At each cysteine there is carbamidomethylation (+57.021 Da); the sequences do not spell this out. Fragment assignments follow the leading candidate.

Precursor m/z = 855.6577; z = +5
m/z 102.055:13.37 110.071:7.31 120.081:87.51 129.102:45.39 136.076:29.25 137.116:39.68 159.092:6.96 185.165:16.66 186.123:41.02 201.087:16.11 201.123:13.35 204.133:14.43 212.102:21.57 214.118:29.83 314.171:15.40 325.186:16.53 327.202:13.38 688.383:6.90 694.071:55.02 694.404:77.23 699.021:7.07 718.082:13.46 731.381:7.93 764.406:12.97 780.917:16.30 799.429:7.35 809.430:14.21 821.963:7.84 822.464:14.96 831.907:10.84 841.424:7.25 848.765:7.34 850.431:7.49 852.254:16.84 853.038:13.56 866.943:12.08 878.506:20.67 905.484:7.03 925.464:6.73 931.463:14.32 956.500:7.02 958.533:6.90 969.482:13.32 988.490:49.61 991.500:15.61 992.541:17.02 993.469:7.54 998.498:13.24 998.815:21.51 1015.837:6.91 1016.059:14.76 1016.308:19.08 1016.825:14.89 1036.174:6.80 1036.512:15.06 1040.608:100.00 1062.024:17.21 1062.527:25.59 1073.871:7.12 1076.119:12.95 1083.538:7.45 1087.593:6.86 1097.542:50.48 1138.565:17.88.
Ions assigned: 102.06 Imm-E, 120.08 Imm-F, 129.10 y1-H2O, 136.08 Imm-Y, 186.12 a2, 204.13 y2, 212.10 int PN, 214.12 b2, 325.19 int PNI, 327.20 b3, 694.07 y19+++, 694.40 y19+++ iso1, 731.38 b13++, 780.92 b14++, 809.43 b15++, 821.96 y15++, 822.46 y15++ iso1, 866.94 b16++, 878.51 y16++, 931.46 b17++, 988.49 b19++, 1040.61 y19++, 1062.02 b20++, 1062.53 b20++ iso1, 1076.12 y20++, 1097.54 b21++
Ranking:
  NVIKEKYGKDATNVGDEGGFAPNILENKEGLELLKTAIGK via the M+1 peak: probable
Molecular formula: C189H310N50O62
Share of listed intensity explained: 64%
Measured neutral mass: 4273.252 Da (M+1 peak)
Residues the ladder does not order: N1-V2, K4-N13, P22-I24, E26-I38, G39-K40

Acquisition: Taxon: Homo sapiens. Experimental condition: material: cell lysate; method: SILAC, Q Exactive; silac pair: MCF-10A vs MCF-7. Proteins were cut into peptides with trypsin. The method of fragmentation was HCD.